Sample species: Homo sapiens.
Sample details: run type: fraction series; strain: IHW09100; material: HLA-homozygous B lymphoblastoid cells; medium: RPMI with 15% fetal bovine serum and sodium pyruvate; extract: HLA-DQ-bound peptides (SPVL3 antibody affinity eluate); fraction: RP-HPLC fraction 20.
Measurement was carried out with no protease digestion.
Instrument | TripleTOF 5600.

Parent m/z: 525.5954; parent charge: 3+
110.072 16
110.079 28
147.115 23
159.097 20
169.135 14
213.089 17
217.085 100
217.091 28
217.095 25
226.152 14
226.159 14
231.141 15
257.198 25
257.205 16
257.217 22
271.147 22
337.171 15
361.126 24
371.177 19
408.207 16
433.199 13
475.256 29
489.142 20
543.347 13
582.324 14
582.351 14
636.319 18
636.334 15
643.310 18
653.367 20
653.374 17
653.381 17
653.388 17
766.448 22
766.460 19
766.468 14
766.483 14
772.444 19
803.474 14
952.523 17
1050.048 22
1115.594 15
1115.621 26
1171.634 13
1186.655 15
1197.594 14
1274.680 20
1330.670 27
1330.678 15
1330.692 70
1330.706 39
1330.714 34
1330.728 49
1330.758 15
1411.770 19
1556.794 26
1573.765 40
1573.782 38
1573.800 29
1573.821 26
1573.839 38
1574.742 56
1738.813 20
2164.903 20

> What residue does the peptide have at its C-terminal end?
The residue is lysine (K).

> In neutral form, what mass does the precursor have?
1573.764 Da, i.e. (m/z − 1.00728) × 3.

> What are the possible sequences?
DEGSAYWIAHQAVK
Confidence in the match: 0.99

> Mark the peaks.
ion	m/z
y1	147.115
y5	582.324
y6	653.374
y7	766.460
y8	952.523
y9	1115.594
y10	1186.655
y12	1330.692
y6-NH3	636.334
a2	217.085
p	1574.742
imm. H	110.072

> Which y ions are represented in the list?
y1, y5, y6, y7, y8, y9, y10 and y12.

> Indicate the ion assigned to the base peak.
m/z 217.085 is due to a2, that is, the first 2 residues (DE), charge 1+, minus CO.

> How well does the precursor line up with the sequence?
The computed m/z is 525.5914; the error is therefore +7.5 ppm.